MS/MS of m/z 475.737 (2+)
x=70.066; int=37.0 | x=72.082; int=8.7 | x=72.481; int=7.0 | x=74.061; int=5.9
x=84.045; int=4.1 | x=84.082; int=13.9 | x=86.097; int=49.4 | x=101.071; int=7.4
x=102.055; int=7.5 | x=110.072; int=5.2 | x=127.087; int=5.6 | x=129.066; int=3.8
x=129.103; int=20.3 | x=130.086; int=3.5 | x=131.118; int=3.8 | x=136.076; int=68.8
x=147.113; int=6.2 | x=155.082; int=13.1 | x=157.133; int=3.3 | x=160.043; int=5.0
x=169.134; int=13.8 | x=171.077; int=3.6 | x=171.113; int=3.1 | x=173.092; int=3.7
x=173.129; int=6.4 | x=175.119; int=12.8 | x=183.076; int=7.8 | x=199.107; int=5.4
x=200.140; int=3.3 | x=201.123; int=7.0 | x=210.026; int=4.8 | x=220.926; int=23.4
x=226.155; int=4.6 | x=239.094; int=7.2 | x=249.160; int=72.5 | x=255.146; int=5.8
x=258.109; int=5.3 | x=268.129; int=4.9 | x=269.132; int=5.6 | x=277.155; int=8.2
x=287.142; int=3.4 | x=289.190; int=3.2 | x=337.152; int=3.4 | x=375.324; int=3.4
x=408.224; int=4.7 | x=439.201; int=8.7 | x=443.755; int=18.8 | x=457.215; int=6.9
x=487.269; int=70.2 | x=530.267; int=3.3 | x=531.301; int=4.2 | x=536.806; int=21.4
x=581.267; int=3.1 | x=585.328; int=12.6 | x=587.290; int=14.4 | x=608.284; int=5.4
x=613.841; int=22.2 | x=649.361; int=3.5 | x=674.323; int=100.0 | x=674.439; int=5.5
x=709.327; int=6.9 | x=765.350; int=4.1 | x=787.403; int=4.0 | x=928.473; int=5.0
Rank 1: YISGGNSPR
ID confidence: firm, 98%
Chemical formula: C40H63N13O14
Matched intensity: 47%
Backbone bonds with an ion: 5 of 8
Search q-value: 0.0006
Observed mass: 949.459 Da
What each peak is: 70.066 (P immonium); 86.097 (L/I immonium); 136.076 (Y immonium); 173.129 (int. IS-CO); 175.119 (y1); 201.123 (int. IS); 249.160 (a2); 255.146 (y2-NH3); 277.155 (b2); 530.267 (y5); 587.290 (y6); 674.323 (y7); 787.403 (y8)

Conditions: Sample origin: Arabidopsis thaliana. Sample conditions: material: seedlings, GFP immunoprecipitate. Proteins were digested with trypsin. What were the spectra measured on? Q Exactive Plus.